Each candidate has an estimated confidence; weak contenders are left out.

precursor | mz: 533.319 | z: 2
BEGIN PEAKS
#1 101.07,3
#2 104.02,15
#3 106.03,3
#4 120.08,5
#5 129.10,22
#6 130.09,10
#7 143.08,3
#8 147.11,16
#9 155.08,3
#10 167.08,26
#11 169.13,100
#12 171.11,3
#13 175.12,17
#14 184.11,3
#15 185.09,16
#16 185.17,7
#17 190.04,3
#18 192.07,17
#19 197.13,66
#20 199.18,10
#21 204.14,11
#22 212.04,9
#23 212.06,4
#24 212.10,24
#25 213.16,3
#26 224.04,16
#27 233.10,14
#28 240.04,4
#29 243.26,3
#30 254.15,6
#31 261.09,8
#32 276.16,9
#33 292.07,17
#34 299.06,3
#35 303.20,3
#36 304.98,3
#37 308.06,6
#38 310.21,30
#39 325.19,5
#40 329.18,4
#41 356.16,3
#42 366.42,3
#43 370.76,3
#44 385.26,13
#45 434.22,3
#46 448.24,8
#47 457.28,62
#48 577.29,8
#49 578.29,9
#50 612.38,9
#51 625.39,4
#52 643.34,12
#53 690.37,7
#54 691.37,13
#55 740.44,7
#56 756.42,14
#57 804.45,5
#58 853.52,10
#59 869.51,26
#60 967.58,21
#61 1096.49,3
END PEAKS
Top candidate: PVLIGEPGVGK
Confidence: 99%
PTMs: none; Chemical formula: C49H84N12O14; Theoretical neutral mass: 1064.6230 Da; Intensity explained: 51%; Bond coverage: 7 of 10; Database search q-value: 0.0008; Neutral mass: 1064.623 Da; Peptide ends: one end was not made by the enzyme
Explained peaks: {"129.10": "y_1-18", "130.09": "y_1-17", "147.11": "y_1", "155.08": "int. PG", "169.13": "a_2", "171.11": "int. IG", "185.17": "int. VL-28", "197.13": "b_2", "204.14": "y_2", "213.16": "int. VL", "254.15": "int. PGV", "303.20": "y_3", "310.21": "b_3", "457.28": "y_5", "643.34": "y_7", "756.42": "y_8", "869.51": "y_9"}

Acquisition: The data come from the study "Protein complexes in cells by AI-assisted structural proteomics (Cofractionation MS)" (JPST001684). The sample derives from Bacillus subtilis subsp. subtilis str. 168. Sample conditions: strain: 168. Protein cleavage by trypsin. Tandem mass spectra were obtained on Q Exactive.